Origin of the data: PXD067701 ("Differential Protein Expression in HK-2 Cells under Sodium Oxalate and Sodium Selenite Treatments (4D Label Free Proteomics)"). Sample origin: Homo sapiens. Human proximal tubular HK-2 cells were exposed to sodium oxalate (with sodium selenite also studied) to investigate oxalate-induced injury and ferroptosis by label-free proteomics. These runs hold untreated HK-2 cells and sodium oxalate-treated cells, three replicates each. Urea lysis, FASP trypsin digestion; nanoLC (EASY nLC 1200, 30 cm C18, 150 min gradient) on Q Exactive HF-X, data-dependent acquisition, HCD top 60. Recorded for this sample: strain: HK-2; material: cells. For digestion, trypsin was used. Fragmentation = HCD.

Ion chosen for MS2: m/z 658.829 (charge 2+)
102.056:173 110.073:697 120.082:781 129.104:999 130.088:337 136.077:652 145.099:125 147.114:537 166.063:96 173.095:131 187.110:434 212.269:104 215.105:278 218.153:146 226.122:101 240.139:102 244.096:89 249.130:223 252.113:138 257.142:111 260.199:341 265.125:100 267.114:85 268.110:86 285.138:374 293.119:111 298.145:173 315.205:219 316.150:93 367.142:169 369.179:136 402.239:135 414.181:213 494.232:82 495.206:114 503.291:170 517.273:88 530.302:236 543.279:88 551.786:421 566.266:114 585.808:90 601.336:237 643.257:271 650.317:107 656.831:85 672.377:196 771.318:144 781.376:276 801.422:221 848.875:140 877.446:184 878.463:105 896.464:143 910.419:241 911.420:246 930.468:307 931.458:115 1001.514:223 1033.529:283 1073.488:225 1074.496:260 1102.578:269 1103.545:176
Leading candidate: DVTAEEAAGASPAK (firm)
PTMs: none
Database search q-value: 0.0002
Taxon: Homo sapiens
Specificity: one end was not made by the enzyme
Explained peaks: 129.104 = y1-H2O | 147.114 = y1 | 187.110 = a2 | 551.786 = y12++ | 130.088 = y1-NH3 | 930.468 = y10 | 215.105 = b2 | 601.336 = y7 | 530.302 = y6 | 1001.514 = y11 | 801.422 = y9 | 315.205 = y3 | 672.377 = y8 | 102.056 = immonium E | 298.145 = b3-H2O | 218.153 = y2 | 369.179 = b4-H2O | 402.239 = y4 | 650.317 = prec-NH3++ | 316.150 = b3